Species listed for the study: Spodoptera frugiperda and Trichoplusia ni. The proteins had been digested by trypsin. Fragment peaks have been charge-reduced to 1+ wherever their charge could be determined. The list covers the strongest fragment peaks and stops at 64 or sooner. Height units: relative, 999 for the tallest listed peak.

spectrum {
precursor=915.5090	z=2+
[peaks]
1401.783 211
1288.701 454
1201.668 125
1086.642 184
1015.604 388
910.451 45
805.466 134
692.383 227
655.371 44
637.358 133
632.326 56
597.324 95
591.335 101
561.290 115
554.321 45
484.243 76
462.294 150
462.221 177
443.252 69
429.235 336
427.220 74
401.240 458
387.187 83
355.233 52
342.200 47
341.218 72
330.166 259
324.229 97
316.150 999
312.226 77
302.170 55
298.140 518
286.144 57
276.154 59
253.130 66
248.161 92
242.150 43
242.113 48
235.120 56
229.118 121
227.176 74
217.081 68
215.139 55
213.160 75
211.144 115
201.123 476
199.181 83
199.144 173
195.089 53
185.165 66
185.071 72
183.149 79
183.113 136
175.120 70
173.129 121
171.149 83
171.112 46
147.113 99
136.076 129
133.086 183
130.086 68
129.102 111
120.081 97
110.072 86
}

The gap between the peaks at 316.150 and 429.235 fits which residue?
The separation is 113.085, consistent with leucine or isoleucine (L/I) at residue mass 113.084.

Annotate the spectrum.
y(1) 147.113
y(2) 248.161
y(4) 462.294
y(5) 591.335
y(6) 692.383
y(7) 805.466
y(9) 1015.604
y(10) 1086.642
y(11) 1201.668
y(12) 1288.701
y(13) 1401.783
b(2) 201.123
b(3) 316.150
b(4) 429.235
y(1)-H2O 129.102
y(1)-NH3 130.086
b(2)-H2O 183.113
b(3)-H2O 298.140
a(2) 173.129
a(4) 401.240
int. PI-CO 183.149
int. II-CO 199.181
int. PI 211.144
int. IT 215.139
int. TD 217.081
int. II 227.176
int. DI 229.118
int. PII 324.229
int. TDI 330.166
int. DII 342.200
int. ISDA 387.187
int. TDII 443.252
int. PIITE 554.321
int. PIITET 655.371

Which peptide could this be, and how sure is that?
1. VTDIISDAPIITETITK	0.99

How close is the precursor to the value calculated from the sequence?
Calculated m/z: 915.5090; error: 0.0 ppm.

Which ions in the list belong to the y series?
y1, y2, y4, y5, y6, y7, y9, y10, y11, y12 and y13.

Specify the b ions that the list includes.
b2, b3 and b4.

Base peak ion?
m/z 316.150 represents b(3), namely the first 3 residues (VTD), charge 1+.